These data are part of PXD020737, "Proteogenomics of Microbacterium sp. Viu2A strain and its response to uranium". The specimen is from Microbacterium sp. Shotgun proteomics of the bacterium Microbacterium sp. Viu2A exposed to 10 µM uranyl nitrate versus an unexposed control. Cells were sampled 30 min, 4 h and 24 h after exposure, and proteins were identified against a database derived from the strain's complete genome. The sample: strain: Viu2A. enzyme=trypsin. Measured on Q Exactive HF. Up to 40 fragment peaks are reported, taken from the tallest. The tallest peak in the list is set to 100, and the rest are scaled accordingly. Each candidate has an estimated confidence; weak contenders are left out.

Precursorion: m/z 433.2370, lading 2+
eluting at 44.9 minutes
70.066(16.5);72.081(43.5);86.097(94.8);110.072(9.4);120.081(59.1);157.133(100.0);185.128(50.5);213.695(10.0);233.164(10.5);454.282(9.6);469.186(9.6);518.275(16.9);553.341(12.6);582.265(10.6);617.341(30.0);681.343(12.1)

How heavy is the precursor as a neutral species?
Neutral mass = 2 × (m/z − 1.00728) = 864.459 Da.

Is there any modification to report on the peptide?
Yes. Present: oxidation on M5 and oxidation on M6.

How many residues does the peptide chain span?
The peptide is 7 residues long.

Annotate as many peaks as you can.
- 469.186: y3
- 582.265: y4
- 681.343: y5
- 185.128: b2
- 518.275: y4-CH4SO
- 617.341: y5-CH4SO
- 157.133: a2
- 72.081: immonium V
- 86.097: immonium L/I

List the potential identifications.
#1 AIVLM[Oxidation]M[Oxidation]R, 99%

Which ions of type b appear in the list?
b2.